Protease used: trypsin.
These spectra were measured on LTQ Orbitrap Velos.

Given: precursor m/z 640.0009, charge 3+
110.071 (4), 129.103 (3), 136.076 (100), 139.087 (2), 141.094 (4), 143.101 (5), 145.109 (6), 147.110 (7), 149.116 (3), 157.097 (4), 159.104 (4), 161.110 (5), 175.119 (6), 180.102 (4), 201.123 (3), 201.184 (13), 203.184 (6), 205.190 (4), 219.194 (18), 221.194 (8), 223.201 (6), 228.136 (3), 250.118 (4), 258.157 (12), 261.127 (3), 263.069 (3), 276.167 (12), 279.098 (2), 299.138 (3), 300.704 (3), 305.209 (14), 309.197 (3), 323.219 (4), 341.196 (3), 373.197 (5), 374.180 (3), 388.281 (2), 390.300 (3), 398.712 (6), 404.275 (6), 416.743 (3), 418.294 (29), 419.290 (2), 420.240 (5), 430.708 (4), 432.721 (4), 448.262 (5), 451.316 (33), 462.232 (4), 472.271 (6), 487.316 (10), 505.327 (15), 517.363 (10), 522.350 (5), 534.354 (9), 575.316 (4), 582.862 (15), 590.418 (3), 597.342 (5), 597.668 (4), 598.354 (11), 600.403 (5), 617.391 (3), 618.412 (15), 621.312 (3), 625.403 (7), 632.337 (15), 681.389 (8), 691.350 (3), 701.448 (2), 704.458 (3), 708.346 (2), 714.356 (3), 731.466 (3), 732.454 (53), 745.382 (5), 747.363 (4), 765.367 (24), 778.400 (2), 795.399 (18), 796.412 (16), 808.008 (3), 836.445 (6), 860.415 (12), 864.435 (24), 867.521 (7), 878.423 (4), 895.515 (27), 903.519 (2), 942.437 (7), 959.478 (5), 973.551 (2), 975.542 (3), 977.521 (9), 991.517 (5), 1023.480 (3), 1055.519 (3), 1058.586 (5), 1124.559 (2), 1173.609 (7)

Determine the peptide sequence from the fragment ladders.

A neutral mass of 1916.981 Da follows from the precursor at m/z 640.0009 with charge 3+.

Here is the y series, read from the C-terminus and starting from water plus a proton (19.018):
y1 451.316: +432.298 = K(+304.21)
y2 598.354: +147.038 = M(+15.99)
y3 745.382: +147.028 = M(+15.99)
y4 860.415: +115.033 = D
y5 1023.480: +163.065 = Y
From the end of the y ladder to the whole peptide (MH+): 894.51 = residues not identified by this step

The b ladder begins at 1.007 (a proton) and is read from the N-terminus:
b1 418.294: +417.287 = L/I with the terminal +304.21
b2 505.327: +87.033 = S
b3 618.412: +113.085 = L/I
b4 732.454: +114.042 = N
b5 895.515: +163.061 = Y
b6 1058.586: +163.071 = Y
b7 1173.609: +115.023 = D
Delta mass, final b ion to full peptide (MH+ minus water): 726.37 = residues not identified by this step

The peptide in the match is [+304.2054]-ISLNYYDM[+15.9949]M[+15.9949]K[+304.2054], at 1916.984 Da by calculation. Caveat: nothing in these steps tells L from I.

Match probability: 99%
Ions assigned:
- 136.076: Y immonium
- 201.123: internal SL
- 228.136: internal LN
- 263.069: internal DM[+15.9949]
- 279.098: internal YD
- 305.209: intact tag
- 341.196: y3-CH4SO++
- 373.197: y3++
- 390.300: a1+
- 398.712: y4-CH4SO++
- 418.294: b1+
- 430.708: y4++
- 451.316: y1+
- 487.316: b2-H2O+
- 505.327: b2+
- 534.354: y2-CH4SO+
- 590.418: a3+
- 598.354: y2+
- 600.403: b3-H2O+
- 618.412: b3+
- 681.389: y3-CH4SO+
- 704.458: a4+
- 732.454: b4+
- 745.382: y3+
- 796.412: y4-CH4SO+
- 860.415: y4+
- 867.521: a5+
- 895.515: b5+
- 959.478: y5-CH4SO+
- 1023.480: y5+
- 1058.586: b6+
- 1173.609: b7+